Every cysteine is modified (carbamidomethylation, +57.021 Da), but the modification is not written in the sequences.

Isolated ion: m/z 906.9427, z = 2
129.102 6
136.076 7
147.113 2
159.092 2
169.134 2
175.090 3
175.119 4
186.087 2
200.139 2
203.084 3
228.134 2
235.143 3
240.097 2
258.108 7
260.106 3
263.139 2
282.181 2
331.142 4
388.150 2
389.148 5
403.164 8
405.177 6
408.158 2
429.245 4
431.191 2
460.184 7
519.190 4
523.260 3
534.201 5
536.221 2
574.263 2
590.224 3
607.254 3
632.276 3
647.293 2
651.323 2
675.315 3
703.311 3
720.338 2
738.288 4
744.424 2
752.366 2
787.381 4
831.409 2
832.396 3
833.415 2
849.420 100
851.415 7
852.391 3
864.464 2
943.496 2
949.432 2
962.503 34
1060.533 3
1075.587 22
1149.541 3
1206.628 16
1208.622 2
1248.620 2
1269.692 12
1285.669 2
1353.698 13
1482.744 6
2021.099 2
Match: AMQEFMLLPTGASNFR (prob. 99%)
Mods: none | Mass error: +0.5 ppm | Protein: Enolase (NEMVEDRAFT_v1g229475, A7S5Z0) | Position in protein: 164-179 | Observed mass: 1811.871 Da | Termini: one end was not made by the enzyme | Order not fixed by the main ion series: A1-M2, G11-A12, S13-F15
Fragment assignments:
129.102 6 unassigned
136.076 7 unassigned
147.113 2 unassigned
159.092 2 unassigned
169.134 2 unassigned
175.090 3 a2
175.119 4 y1
186.087 2 unassigned
200.139 2 unassigned
203.084 3 b2
228.134 2 unassigned
235.143 3 unassigned
240.097 2 internal QE-H2O
258.108 7 internal QE
260.106 3 internal MQ
263.139 2 unassigned
282.181 2 unassigned
331.142 4 b3
388.150 2 unassigned
389.148 5 internal MQE
403.164 8 unassigned
405.177 6 internal QEF
408.158 2 internal EFM
429.245 4 unassigned
431.191 2 unassigned
460.184 7 b4
519.190 4 unassigned
523.260 3 y4
534.201 5 unassigned
536.221 2 unassigned
574.263 2 unassigned
590.224 3 b5-NH3
607.254 3 b5
632.276 3 unassigned
647.293 2 unassigned
651.323 2 y6
675.315 3 unassigned
703.311 3 unassigned
720.338 2 unassigned
738.288 4 b6
744.424 2 unassigned
752.366 2 y7
787.381 4 unassigned
831.409 2 y8-H2O
832.396 3 y8-NH3
833.415 2 unassigned
849.420 100 y8
851.415 7 unassigned
852.391 3 unassigned
864.464 2 unassigned
943.496 2 unassigned
949.432 2 unassigned
962.503 34 y9
1060.533 3 unassigned
1075.587 22 y10
1149.541 3 unassigned
1206.628 16 y11
1208.622 2 unassigned
1248.620 2 unassigned
1269.692 12 unassigned
1285.669 2 unassigned
1353.698 13 y12
1482.744 6 y13
2021.099 2 unassigned

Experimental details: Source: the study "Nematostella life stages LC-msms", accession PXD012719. Taxonomy: Nematostella vectensis. The digesting enzyme was trypsin. Source instrument: Q Exactive. These are deconvoluted peaks, so an ion of higher charge, the precursor included, can appear at its 1+ m/z.